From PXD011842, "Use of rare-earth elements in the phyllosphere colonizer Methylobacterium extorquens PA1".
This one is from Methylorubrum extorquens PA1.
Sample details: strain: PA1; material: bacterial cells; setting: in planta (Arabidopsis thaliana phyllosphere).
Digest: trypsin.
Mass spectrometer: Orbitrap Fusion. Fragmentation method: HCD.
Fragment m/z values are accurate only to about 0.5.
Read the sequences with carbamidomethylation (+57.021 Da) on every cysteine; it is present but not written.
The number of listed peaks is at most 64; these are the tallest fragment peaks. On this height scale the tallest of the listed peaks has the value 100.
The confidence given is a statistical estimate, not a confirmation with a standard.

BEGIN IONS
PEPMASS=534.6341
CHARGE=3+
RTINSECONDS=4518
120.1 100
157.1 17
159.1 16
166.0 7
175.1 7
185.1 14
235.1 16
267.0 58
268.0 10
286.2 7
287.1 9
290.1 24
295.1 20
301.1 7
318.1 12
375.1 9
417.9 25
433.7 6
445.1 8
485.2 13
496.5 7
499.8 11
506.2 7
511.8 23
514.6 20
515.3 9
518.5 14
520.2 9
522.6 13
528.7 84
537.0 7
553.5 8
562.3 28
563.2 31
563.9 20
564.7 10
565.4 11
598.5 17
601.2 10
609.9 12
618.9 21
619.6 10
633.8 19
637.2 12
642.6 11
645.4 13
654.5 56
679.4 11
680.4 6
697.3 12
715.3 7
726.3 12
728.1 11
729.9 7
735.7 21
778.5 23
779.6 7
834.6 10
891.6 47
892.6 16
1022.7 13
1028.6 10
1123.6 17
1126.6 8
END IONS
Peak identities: [(120.1, "Imm-F"), (267.0, "a2"), (295.1, "b2"), (301.1, "y3"), (417.9, "y8^2+"), (485.2, "y5"), (511.8, "y10^2+"), (528.7, "prec-H2O^3+"), (553.5, "y11-H2O^2+"), (562.3, "y11^2+ or b5-H2O"), (598.5, "y6"), (618.9, "y12^2+"), (642.6, "b12-H2O^2+"), (654.5, "y13^2+"), (728.1, "y14^2+"), (834.6, "y8"), (891.6, "y9"), (892.6, "y9 isotope"), (1022.7, "y10"), (1123.6, "y11")]
Peptide call: FFALTMGHVLIAGPK
Chance of being right: 99%
Calculated monoisotopic mass: 1600.8800 Da
Intensity explained: 52%
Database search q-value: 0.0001
Precursor neutral mass: 1600.880 Da
Order not shown by the fragments: H8-V9, I11-A12, G13-K15